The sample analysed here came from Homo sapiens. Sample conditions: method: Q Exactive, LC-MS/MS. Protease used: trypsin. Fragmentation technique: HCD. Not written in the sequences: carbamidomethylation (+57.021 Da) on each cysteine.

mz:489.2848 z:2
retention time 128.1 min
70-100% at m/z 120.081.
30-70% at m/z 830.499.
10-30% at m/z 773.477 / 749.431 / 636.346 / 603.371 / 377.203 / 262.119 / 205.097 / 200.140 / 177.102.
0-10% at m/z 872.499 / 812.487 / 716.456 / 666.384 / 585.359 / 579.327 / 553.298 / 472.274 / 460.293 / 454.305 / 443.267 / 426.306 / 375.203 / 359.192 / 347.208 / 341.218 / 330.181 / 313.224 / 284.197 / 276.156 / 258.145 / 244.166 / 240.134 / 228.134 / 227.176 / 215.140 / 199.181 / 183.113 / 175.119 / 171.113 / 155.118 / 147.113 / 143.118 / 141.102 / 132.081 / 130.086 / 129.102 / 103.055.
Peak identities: 147.113 [y1 +K] | 276.156 [y2 +E] | 377.203 [y3 +T] | 603.371 [y5 +LL] | 716.456 [y6 +L] | 773.477 [y7 +G] | 830.499 [y8 +G] | 205.097 [b2 +FG] | 262.119 [b3 +G] | 375.203 [b4 +L] | 129.102 [y1-H2O] | 130.086 [y1-NH3] | 258.145 [y2-H2O] | 359.192 [y3-H2O] | 472.274 [y4-H2O] | 585.359 [y5-H2O] | 812.487 [y8-H2O] | 177.102 [a2] | 347.208 [a4] | 143.118 [internal GL-CO] | 171.113 [internal GL] | 199.181 [internal LL-CO] | 215.140 [internal LT] | 227.176 [internal LL] | 228.134 [internal GGL] | 284.197 [internal GLL] | 341.218 [internal GGLL] | 120.081 [immonium F]
Putative peptide: FGGLLLTEK
Estimated confidence: confident
Competing matches: none
Monoisotopic mass: 976.5593 Da
Share of listed intensity explained: 77%
Species: Homo sapiens